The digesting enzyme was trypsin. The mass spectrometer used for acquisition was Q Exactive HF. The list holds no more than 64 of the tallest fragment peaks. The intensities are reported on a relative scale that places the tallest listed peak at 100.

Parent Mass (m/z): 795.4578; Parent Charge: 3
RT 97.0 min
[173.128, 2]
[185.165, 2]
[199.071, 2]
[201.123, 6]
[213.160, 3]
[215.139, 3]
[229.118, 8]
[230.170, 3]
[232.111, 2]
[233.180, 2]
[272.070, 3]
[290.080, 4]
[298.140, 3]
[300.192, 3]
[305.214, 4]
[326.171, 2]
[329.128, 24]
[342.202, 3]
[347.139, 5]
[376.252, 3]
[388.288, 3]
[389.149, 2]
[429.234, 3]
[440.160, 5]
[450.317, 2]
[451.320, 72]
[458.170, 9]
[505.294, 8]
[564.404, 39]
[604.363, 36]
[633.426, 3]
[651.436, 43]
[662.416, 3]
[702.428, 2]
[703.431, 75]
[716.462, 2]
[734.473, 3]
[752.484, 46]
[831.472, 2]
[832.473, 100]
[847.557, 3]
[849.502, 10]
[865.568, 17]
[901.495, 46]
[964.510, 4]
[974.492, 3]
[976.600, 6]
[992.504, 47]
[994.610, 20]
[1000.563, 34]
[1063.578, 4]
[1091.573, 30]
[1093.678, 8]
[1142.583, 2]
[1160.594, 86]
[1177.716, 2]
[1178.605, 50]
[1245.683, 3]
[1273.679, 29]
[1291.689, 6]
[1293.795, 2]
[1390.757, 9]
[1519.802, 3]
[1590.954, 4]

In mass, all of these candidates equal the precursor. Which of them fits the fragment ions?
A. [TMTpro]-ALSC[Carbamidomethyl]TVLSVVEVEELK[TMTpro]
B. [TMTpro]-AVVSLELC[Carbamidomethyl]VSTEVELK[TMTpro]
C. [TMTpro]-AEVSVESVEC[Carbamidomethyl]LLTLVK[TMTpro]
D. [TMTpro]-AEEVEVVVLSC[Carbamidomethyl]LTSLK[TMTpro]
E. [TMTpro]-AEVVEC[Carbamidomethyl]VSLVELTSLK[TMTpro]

Option E. Matches (b and y ions) = 3 for A, 3 for B, 4 for C, 8 for D and 19 for E.

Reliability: very strong
Fragment ions: 173.128: SL-CO internal, 185.165: LV-CO internal, 201.123: SL internal, 213.160: LV internal, 215.139: LT internal, 229.118: EV internal, 272.070: EC[Carbamidomethyl]-H2O internal, 290.080: EC[Carbamidomethyl] internal, 300.192: VSL internal, 305.214: tag ion, 329.128: C[Carbamidomethyl]VS-H2O internal, 342.202: LVE internal, 347.139: C[Carbamidomethyl]VS internal, 376.252: b(1), 389.149: VEC[Carbamidomethyl] internal, 429.234: SLVE internal, 451.320: y(1), 505.294: b(2), 564.404: y(2), 604.363: b(3), 633.426: y(3)-H2O, 651.436: y(3), 703.431: b(4), 734.473: y(4)-H2O, 752.484: y(4), 832.473: b(5), 847.557: y(5)-H2O, 865.568: y(5), 964.510: a(6), 974.492: b(6)-H2O, 976.600: y(6)-H2O, 992.504: b(6), 994.610: y(6), 1063.578: a(7), 1091.573: b(7), 1093.678: y(7), 1160.594: b(8)-H2O, 1178.605: b(8), 1273.679: b(9)-H2O, 1291.689: b(9), 1293.795: y(9), 1390.757: b(10), 1519.802: b(11)